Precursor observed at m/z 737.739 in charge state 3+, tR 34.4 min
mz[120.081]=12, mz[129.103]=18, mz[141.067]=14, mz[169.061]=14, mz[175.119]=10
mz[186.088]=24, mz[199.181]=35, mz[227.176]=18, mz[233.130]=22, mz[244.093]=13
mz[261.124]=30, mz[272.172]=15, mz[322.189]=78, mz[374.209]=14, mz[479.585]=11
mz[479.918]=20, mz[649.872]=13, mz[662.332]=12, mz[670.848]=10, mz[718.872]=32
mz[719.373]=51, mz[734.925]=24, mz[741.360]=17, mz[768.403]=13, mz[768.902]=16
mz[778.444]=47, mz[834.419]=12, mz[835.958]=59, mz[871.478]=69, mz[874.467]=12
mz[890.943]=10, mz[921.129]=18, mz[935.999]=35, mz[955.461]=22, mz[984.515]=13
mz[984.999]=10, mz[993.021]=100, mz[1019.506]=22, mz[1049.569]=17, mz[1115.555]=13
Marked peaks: y1 +R 175.119 | y12^2+ 649.872 | y14^2+ +GL 734.925 | y15^2+ +S 778.444 | y16^2+ +D 835.958 | y17^2+ +A 871.478 | y18^2+ +E 935.999 | y19^2+ +N 993.021 | y20^2+ +L 1049.569 | b2 +IL 227.176 | b11 1115.555 | y19-NH3^2+ 984.515 | a2 199.181 | int(NE) 244.093
Candidate peptides:
  ILNEADSGLMAVVASQRPLAR, 99%
Molecular formula: C94H163N29O30S
Intensity explained: 47%
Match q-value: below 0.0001
Residues whose order the peaks leave open: G8-L9, M10-A11, V12-A20

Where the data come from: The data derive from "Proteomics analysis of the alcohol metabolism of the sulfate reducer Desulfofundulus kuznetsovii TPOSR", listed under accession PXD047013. In terms of species, the sample is from Desulfofundulus sp. TPOSR. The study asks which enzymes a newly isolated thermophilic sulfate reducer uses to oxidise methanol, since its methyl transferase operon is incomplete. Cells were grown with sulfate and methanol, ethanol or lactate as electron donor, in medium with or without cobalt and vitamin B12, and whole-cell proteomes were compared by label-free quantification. The sample: strain: TPOSR (DSM 110707); genome: GCF_011393055.1; material: cells; treatment: lactate (20 mM) as electron donor; time: mid-exponential phase. The digest was prepared with trypsin. These are HCD spectra acquired on Orbitrap Exploris 480.